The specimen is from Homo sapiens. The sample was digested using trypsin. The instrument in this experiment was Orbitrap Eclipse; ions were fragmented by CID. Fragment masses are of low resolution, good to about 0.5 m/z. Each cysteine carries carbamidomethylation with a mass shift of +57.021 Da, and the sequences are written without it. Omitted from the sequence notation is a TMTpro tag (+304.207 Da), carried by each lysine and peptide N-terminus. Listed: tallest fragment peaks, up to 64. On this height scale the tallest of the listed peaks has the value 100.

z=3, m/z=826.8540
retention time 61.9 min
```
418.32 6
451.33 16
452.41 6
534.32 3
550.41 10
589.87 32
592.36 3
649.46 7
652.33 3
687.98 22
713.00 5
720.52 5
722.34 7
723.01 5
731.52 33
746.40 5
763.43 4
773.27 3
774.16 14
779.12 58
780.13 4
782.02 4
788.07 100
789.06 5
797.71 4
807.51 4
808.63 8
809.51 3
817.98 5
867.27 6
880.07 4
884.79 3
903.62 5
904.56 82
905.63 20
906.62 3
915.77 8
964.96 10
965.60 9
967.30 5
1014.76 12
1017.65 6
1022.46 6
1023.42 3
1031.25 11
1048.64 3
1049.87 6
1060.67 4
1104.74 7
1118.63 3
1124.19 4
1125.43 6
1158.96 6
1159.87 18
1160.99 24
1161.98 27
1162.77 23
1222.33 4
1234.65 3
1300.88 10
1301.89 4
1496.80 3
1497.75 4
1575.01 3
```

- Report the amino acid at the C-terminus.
  The residue is lysine (K).

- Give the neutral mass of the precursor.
  2477.540 Da = 3 × (m/z − 1.00728).

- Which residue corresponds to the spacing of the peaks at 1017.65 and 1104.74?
  The gap is 87.09, which matches serine (S), residue mass 87.03.

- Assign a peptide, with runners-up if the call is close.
  1) IQAEKPVSIPSAVVK: 99%

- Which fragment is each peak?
  451.33 (y1), 550.41 (y2), 649.46 (y3), 720.52 (y4), 807.51 (y5), 904.56 (y6), 1017.65 (y7), 1104.74 (y8), 1300.88 (y10), 867.27 (y11^2+), 967.30 (y13^2+), 1031.25 (y14^2+), 418.32 (b1), 746.40 (b4), 589.87 (b5^2+), 731.52 (b8^2+), 1575.01 (b9), 788.07 (b9^2+), 880.07 (b11^2+), 915.77 (b12^2+), 964.96 (b13^2+), 1014.76 (b14^2+), 779.12 (b9-H2O^2+), 687.98 (b7^2+ or y14^3+), 452.41 (y1 13C), 905.63 (y6 13C), 1301.89 (y10 13C)

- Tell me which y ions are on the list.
  y1, y2, y3, y4, y5, y6, y7, y8, y10, y11, y13 and y14.

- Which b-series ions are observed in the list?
  b1, b4, b5, b8, b9, b11, b12, b13 and b14.